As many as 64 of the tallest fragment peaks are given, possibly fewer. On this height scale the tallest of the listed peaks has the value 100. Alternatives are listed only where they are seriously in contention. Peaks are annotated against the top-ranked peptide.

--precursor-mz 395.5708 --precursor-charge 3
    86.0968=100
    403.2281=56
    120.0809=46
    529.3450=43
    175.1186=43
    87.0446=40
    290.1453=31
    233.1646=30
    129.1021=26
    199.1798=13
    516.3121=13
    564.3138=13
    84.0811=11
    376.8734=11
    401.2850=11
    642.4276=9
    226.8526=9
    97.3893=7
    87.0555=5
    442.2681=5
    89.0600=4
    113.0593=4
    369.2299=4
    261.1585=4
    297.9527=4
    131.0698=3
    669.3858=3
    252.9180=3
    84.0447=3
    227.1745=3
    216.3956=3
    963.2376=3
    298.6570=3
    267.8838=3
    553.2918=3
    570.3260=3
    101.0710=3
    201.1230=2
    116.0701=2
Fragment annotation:
175.1186,y1
290.1453,y2
403.2281,y3
516.3121,y4
442.2681,b4
669.3858,b6
199.1798,internal IL-CO
227.1745,internal IL
84.0811,Imm-K-NH3
86.0968,Imm-L/I
87.0555,Imm-N
Putative peptide: VKVDLNILDR
P(correct): 99%
Also possible: n/a
Modifications: none; Formula: C52H93N15O16; Calculated mass: 1183.6925 Da; Precursor mass error: -1.6 ppm; Intensity explained: 49%; Backbone bonds with an ion: 5 of 9; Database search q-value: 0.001; Protein match: Protein SSD1 (SSD1, P24276); Observed mass: 1183.691 Da; Order not shown by the fragments: V1-D4, L5-N6

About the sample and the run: The sample under study is from Saccharomyces cerevisiae. The study tests whether N-terminal acetyltransferases NatA, NatB and NatC bind translating ribosomes that make specific sets of proteins, especially mitochondrial precursors for NatC. Protein A-tagged catalytic subunits (Ard1p, Nat3p, Mak3p) were immunoprecipitated by selective translating ribosome affinity purification, with an untagged strain as control. Co-purified proteins were identified by label-free LC-MS/MS in two independent experiments. Sample details: strain: BY4741; material: cells; genotype: NAT3-protein A tagged; treatment: bait Nat3p (NatB); extract: IgG affinity purification of translating ribosomes (sel-TRAP). Digested with trypsin. Note that the data were acquired on Q Exactive with HCD fragmentation.